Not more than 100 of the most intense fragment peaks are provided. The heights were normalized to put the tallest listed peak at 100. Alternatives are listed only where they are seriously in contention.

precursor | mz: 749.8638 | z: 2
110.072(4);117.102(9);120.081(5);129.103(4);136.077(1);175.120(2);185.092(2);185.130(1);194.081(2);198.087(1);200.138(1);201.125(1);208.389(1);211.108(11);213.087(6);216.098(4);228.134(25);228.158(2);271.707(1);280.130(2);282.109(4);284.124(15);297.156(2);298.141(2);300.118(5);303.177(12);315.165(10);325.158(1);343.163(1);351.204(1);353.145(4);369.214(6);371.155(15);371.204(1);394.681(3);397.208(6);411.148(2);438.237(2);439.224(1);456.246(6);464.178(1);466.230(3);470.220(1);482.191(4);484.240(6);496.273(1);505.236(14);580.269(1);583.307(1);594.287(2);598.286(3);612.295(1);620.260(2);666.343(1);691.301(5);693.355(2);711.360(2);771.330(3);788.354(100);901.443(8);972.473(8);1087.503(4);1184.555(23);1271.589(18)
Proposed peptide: VQSPDAIPADSDAGR (confident, 99%)
Mods: none
Molecular formula: C61H99N19O25
Theoretical neutral mass: 1497.7059 Da
Mass error: +4.7 ppm
Bonds covered: 11 of 14
Measured neutral mass: 1497.713 Da
Peak annotations: [(175.120, "y1"), (303.177, "y3"), (505.236, "y5"), (620.260, "y6"), (691.301, "y7"), (788.354, "y8"), (394.681, "y8^2+"), (901.443, "y9"), (972.473, "y10"), (1087.503, "y11"), (1184.555, "y12"), (1271.589, "y13"), (228.134, "b2"), (315.165, "b3"), (598.286, "b6"), (711.360, "b7"), (771.330, "y8-17"), (211.108, "b2-17"), (297.156, "b3-18"), (298.141, "b3-17"), (580.269, "b6-18"), (693.355, "b7-18"), (200.138, "a2"), (185.092, "int SP"), (185.130, "int AI"), (198.087, "int QS-18"), (213.087, "int PD"), (216.098, "int QS"), (282.109, "int SPD-18"), (284.124, "int PDA"), (300.118, "int SPD"), (371.155, "int SPDA"), (397.208, "int PDAI")]

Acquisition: Protein cleavage by trypsin. MS2 spectra: HCD, acquired on Q Exactive.